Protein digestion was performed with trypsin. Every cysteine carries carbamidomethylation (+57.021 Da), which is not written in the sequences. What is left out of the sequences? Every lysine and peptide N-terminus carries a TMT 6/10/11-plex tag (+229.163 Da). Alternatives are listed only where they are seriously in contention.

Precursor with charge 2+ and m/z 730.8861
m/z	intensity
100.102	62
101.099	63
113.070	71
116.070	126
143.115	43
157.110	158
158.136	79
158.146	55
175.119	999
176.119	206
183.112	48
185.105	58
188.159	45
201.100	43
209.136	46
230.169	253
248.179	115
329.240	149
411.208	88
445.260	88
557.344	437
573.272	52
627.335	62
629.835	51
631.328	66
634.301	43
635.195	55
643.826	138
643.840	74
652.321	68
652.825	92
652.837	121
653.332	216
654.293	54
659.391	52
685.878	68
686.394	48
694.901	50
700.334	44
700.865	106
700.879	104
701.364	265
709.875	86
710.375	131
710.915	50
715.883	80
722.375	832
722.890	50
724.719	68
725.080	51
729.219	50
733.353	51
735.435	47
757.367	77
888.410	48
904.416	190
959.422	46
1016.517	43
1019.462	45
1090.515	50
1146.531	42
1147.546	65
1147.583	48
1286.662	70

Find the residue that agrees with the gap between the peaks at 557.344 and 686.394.
Gap of 129.050 observed, consistent with residue mass 129.043 for glutamate (E).

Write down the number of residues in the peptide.
It has 10 residues.

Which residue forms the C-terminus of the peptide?
R = arginine.

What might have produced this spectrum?
1. VLDESNENRR (high)

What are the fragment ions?
* 175.119 = y(1)
* 722.375 = precursor-NH3++
* 557.344 = b(3)
* 230.169 = cleaved tag
* 904.416 = y(7)
* 157.110 = y(1)-H2O
* 329.240 = b(1)
* 643.826 = b(9)++
* 445.260 = y(3)
* 757.367 = y(6)-H2O
* 1286.662 = b(9)
* 686.394 = b(4)
* 1019.462 = y(8)
* 1016.517 = b(7)

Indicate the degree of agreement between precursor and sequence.
Using the theoretical m/z of 730.8864, one obtains an error of -0.4 ppm.

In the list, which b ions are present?
b1, b3, b4, b7 and b9.